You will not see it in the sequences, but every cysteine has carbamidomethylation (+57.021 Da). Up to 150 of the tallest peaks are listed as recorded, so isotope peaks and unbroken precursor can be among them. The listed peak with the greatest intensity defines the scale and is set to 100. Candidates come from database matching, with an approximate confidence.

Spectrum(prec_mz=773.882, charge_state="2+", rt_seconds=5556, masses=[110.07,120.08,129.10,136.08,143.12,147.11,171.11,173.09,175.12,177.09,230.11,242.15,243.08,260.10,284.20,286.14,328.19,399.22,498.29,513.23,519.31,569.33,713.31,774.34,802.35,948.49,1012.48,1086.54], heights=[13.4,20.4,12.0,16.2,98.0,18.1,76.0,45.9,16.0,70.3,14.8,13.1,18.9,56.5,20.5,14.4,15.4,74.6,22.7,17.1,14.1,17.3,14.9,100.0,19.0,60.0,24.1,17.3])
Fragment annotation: [(143.12, "a2"), (171.11, "b2"), (399.22, "b4"), (177.09, "y2"), (173.09, "internal AT"), (498.29, "b5"), (284.20, "b3"), (569.33, "b6"), (1086.54, "b11"), (328.19, "internal VLD"), (230.11, "y3-H2O"), (286.14, "internal DVA")]
Possible peptides:
1) AVLDVAETGTEAAAATG | 90%
Modified residues: none; Explained intensity: 53%; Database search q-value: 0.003; Precursor neutral mass: 1545.749 Da; Peptide ends: one end was not made by the enzyme; Order taken from the database: A1-V2, E7-E11, T16-G17

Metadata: The digesting enzyme was trypsin. MS instrument: Q Exactive Plus.